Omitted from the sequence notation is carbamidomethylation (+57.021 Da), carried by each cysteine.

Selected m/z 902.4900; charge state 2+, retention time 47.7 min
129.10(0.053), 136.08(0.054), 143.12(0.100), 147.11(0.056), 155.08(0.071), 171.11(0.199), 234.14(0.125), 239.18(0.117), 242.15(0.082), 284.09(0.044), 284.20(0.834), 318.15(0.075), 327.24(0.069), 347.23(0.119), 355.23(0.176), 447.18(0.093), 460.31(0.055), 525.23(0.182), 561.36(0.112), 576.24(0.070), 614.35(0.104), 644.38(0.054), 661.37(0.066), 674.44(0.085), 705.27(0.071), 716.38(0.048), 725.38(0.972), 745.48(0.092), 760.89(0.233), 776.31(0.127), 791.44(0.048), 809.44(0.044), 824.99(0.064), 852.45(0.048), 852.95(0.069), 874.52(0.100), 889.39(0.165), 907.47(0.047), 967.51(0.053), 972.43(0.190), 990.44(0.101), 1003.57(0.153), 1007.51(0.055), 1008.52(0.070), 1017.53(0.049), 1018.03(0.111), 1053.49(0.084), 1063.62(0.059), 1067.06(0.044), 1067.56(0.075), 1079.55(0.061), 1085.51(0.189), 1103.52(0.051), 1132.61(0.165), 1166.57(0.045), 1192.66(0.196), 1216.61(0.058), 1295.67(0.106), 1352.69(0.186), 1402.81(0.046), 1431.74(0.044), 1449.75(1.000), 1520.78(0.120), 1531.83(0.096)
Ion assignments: y1+ +K 147.11; y2+ +S 234.14; y3+ +L 347.23; y4+ +I 460.31; y5+ +T 561.36; y6+ +L 674.44; y7+ +A 745.48; y8+ +E 874.52; y9+ +E 1003.57; y10+ +E 1132.61; y11+ +Y 1295.67; y12+ +G 1352.69; y13+ +P 1449.75; y13++ 725.38; y14+ +A 1520.78; y14++ 760.89; b2+ +GI 171.11; b3+ +I 284.20; b4+ +A 355.23; y1-H2O+ 129.10; y13-H2O+ 1431.74; y13-H2O++ 716.38; a2+ 143.12; a4+ 327.24; internal PG 155.08; internal PGY 318.15; internal PGYEEE 705.27; imm. Y 136.08
Putative peptide: GIIAPGYEEEALTILSK
How sure: firm
Mass error: -0.6 ppm
Intensity explained: 64%
Source protein: Bifunctional purine biosynthesis protein ATIC (ATIC, P31939)
Residues: 340-356
Protein's organism: Homo sapiens
Neutral mass: 1802.965 Da

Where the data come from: Sample origin: Homo sapiens. The sample: run type: fraction series; strain: Hep3B; material: cells; health: hepatocellular carcinoma; method: Q Exactive, data-dependent LC-MS/MS; fraction: fraction 6. For these spectra the fragmentation method was HCD.